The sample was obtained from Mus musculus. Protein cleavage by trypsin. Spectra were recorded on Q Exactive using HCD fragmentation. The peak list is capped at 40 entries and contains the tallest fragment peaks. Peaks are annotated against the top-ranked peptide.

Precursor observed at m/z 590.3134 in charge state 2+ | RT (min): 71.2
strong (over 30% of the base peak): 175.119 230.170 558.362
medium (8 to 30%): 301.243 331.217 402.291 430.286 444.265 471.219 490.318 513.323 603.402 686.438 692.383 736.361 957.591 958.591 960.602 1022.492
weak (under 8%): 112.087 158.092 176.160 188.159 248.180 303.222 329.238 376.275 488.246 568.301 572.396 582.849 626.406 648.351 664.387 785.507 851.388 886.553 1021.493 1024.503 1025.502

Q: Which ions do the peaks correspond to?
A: [(175.119, "y1 +R"), (488.246, "y4 +PSE"), (736.361, "y6 +FT"), (851.388, "y7 +D"), (329.238, "b1 +[TMT6plex]-V"), (444.265, "b2 +D"), (692.383, "b4 +FT"), (158.092, "y1-17"), (471.219, "y4-17"), (301.243, "a1"), (664.387, "a4"), (112.087, "Imm-R-17"), (230.170, "cleaved tag")]

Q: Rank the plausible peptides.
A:
1. [TMT6plex]-VDFTPSER, probability 95%